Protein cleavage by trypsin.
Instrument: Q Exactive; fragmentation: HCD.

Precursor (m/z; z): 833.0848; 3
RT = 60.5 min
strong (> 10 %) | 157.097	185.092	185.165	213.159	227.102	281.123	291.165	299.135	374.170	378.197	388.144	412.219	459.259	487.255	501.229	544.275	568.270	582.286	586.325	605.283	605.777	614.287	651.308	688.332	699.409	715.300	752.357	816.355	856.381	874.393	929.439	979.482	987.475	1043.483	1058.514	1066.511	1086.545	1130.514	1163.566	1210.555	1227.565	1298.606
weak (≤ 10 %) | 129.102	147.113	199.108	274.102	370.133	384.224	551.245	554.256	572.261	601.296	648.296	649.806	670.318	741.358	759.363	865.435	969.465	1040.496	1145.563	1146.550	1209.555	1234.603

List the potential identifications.
VLPEFLGGSADLAPSNLTM[Oxidation]W[Trp->Kynurenin]SGSK
Certainty: fairly confident, 90%
Other possibilities: none close

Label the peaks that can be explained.
147.113: y1+
291.165: y3+
378.197: y4+
568.270: y5+
715.300: y6+
816.355: y7+
929.439: y8+
1043.483: y9+
1130.514: y10+
1227.565: y11+
614.287: y11++
1298.606: y12+
649.806: y12++
213.159: b2+
586.325: b5+
699.409: b6+
1086.545: b11+
129.102: y1-H2O+
551.245: y5-NH3+
651.308: y6-CH4SO+
752.357: y7-CH4SO+
979.482: y9-CH4SO+
1066.511: y10-CH4SO+
1163.566: y11-CH4SO+
1209.555: y11-H2O+
582.286: y11-CH4SO++
605.283: y11-H2O++
605.777: y11-NH3++
1234.603: y12-CH4SO+
185.165: a2+
157.097: int PS-CO
185.092: int PS
199.108: int PE-CO
227.102: int PE
274.102: int SAD
281.123: int PSN-H2O
299.135: int PSN
374.170: int PEF
412.219: int PSNL
487.255: int LPEF
544.275: int PEFLG
601.296: int PEFLGG

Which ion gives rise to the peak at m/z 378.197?
Peak at m/z 378.197, assigned y4+: the last 4 residues (SGSK), charge 1+.